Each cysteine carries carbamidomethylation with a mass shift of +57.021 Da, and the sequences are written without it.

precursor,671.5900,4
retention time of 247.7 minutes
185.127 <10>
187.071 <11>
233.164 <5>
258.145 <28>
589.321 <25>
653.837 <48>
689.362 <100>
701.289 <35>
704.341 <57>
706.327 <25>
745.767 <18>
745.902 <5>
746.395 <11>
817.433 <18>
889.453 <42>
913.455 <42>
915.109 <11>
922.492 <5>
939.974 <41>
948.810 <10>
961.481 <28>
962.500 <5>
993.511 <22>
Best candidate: LMGEQFVTGETIAEALANASRFEAK, probability 0.90
Calculated mass: 2682.3323 Da
Precursor error: -0.5 ppm
Explained intensity: 60%
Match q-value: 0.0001
Protein's organism: Pseudomonas putida
Measured neutral mass: 2682.331 Da
Residues whose order the peaks leave open: L1-F6, G9-T11, A15-L16, N18-K25
Identified fragments: 185.127 IA internal | 187.071 GE internal | 258.145 VTG internal | 589.321 y11^2 | 653.837 y12^2 | 689.362 y13^2 | 706.327 b6 | 745.902 y14^2 | 889.453 y17^2 | 922.492 y8 | 939.974 y18^2 | 993.511 y9

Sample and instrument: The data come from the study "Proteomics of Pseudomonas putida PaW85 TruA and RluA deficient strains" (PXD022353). Source organism: Pseudomonas putida KT2440. Conditions of this sample: strain: PaW85 (KT2440 isogenic); material: whole cells; genotype: rluA deletion; medium: M9 glucose + casamino acids; time: mid-log phase. Enzyme used for proteolysis: trypsin. The instrument used was LTQ Orbitrap XL.